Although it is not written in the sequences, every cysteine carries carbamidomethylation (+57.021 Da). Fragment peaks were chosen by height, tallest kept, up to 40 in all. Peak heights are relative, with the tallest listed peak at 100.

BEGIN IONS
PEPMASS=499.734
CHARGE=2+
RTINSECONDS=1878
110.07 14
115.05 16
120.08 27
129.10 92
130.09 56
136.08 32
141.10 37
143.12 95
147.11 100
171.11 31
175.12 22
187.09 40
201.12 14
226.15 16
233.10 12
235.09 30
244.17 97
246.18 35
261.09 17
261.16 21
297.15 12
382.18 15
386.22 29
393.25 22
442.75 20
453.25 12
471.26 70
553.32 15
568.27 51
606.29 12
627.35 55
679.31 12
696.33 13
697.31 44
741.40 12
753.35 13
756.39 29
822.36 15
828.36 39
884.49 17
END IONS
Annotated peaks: y1 147.11; y2 261.16; y5 568.27; y6 697.31; y7 828.36; b2 171.11; y1-H2O 129.10; y1-NH3 130.09; y6-H2O 679.31; a2 143.12; imm Y 136.08
Sequences that fit: {"GLMEGSYNK": 0.99}
Chemical formula: C42H67N11O15S
Calculated mass: 997.4539 Da
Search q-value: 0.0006
Protein match: 26S proteasome regulatory complex, subunit RPN12/PSMD8 (A0A0F7SUI7)
Residues: 141-149
Organism: Phaffia rhodozyma
Residues the ladder does not order: G1-L2, G5-Y7

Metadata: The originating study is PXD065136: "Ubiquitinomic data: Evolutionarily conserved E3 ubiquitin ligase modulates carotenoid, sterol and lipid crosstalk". Sampled organism(s): Phaffia rhodozyma. The sample: strain: CBS 6938; material: cells; time: 12 h culture; extract: K-ε-GG ubiquitin remnant peptide enrichment. Enzymatic digestion was performed using trypsin. Acquisition: HCD on Q Exactive HF-X.